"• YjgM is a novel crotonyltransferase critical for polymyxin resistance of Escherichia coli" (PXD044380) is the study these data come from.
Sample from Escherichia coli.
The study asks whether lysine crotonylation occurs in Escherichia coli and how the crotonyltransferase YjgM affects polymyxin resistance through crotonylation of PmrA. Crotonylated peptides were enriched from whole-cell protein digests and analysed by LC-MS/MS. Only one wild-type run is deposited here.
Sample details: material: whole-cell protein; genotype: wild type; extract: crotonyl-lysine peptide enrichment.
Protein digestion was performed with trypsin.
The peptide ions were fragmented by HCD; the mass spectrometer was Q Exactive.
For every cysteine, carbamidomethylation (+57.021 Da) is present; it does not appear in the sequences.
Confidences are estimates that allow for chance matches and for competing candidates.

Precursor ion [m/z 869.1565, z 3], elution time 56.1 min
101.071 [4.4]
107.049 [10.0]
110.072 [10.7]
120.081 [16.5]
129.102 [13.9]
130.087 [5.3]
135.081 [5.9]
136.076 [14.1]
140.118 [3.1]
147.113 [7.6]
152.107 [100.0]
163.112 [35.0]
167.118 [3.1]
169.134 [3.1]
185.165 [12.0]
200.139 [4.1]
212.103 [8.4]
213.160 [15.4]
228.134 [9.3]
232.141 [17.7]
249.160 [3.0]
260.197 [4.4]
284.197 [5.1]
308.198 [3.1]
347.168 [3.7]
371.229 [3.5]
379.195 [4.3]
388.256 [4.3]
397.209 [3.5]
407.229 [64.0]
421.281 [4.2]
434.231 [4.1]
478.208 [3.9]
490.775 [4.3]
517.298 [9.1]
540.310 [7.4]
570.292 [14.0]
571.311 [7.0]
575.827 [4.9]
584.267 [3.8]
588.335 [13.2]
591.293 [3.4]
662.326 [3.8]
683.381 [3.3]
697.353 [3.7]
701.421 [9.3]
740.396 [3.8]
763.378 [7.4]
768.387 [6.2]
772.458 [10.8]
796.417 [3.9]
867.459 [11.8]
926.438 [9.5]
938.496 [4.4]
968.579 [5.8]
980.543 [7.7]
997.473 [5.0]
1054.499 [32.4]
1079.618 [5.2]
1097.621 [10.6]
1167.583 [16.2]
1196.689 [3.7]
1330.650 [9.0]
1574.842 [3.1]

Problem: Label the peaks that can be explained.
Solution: 147.113: y1 +K, 260.197: y2 +L, 388.256: y3 +Q, 517.298: y4 +E, 588.335: y5 +A, 701.421: y6 +I, 772.458: y7 +A, 968.579: y8 +K(+68.03), 1097.621: y9 +E, 1196.689: y10 +V, 213.160: b2 +VI, 284.197: b3 +A, 768.387: b8, 867.459: b9 +V, 980.543: b10 +L, 1079.618: b11 +V, 129.102: y1-H2O, 130.087: y1-NH3, 371.229: y3-NH3, 571.311: y5-NH3, 540.310: y9-H2O^2+, 185.165: a2, 740.396: a8, 379.195: int. EK(+68.03)A-H2O, 397.209: int. EK(+68.03)A, 584.267: int. PNGSEV, 101.071: immonium Q

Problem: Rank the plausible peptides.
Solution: {"VIAPNGSEVLVAASTVEK(+68.03)AIAEQLK": "probable"}

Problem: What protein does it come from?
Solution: Large ribosomal subunit protein uL18 (rplR, P0C020), residues 39 to 63.

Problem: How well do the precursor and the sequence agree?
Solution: Using the theoretical m/z of 869.1531, one obtains an error of +3.9 ppm.

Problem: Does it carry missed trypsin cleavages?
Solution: None present.